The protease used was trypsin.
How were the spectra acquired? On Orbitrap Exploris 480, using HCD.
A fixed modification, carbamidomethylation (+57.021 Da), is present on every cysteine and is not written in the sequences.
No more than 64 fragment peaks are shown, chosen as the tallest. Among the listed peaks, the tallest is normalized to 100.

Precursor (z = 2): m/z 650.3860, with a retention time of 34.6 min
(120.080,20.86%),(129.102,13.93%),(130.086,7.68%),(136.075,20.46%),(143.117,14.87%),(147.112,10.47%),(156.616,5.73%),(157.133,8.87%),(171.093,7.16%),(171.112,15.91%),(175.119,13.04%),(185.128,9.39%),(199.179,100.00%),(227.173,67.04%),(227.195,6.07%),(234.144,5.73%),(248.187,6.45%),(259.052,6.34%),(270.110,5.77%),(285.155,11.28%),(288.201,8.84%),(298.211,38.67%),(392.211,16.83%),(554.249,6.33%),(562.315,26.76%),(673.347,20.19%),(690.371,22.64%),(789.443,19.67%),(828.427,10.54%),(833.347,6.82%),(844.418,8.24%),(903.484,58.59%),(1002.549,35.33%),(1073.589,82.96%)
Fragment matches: 147.112 = y1; 234.144 = y2; 392.211 = y4; 562.315 = y6; 690.371 = y7; 789.443 = y8; 903.484 = y9; 1002.549 = y10; 1073.589 = y11; 227.173 = b2; 298.211 = b3; 129.102 = y1-H2O; 130.086 = y1-NH3; 673.347 = y7-NH3; 199.179 = a2; 143.117 = AV-CO internal; 157.133 = IA-CO internal; 171.112 = AV internal; 185.128 = IA internal; 285.155 = AVN internal
Best match: IIAVNVQGITGSK
Posterior probability: 0.99
Chemical formula: C57H102N16O18
Matched intensity: 82%
Backbone bonds with an ion: 9 of 12